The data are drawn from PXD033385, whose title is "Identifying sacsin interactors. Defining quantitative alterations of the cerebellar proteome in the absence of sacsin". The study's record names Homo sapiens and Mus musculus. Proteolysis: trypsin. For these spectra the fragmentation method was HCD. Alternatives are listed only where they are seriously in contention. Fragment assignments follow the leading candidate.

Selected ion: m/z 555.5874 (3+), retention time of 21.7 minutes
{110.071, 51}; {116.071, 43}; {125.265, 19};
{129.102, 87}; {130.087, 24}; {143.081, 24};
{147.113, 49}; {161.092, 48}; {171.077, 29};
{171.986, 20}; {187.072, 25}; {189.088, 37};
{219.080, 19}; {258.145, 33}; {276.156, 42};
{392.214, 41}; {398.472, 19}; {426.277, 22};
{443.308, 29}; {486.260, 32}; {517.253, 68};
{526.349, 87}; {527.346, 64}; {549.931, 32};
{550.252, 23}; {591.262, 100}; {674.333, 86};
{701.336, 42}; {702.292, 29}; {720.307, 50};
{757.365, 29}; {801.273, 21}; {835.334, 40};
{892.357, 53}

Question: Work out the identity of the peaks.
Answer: {"y1": 147.113, "y2": 276.156, "y5": 591.262, "y6": 720.307, "y7": 835.334, "y8": 892.357, "b2": 189.088, "b6": 674.333, "y1-18": 129.102, "y1-17": 130.087, "y2-18": 258.145, "y6-18": 702.292, "b2-18": 171.077, "a2": 161.092, "int(EG)": 187.072, "int(LKED)": 486.260}

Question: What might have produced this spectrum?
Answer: {"STLKEDVGDEGEEEK": "very high, 99%"}

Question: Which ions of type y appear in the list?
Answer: y1, y2, y5, y6, y7 and y8.

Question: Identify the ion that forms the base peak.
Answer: m/z 591.262 is identified as y5, representing the last 5 residues (GEEEK), charge 1+.

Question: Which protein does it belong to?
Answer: Cytoplasmic dynein 1 heavy chain 1 (DYNC1H1, Q14204, Homo sapiens), residues 82 to 96; number of other genes with the same peptide: 1.

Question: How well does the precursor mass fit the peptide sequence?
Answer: Theoretical m/z = 555.5881, thus error = -1.3 ppm.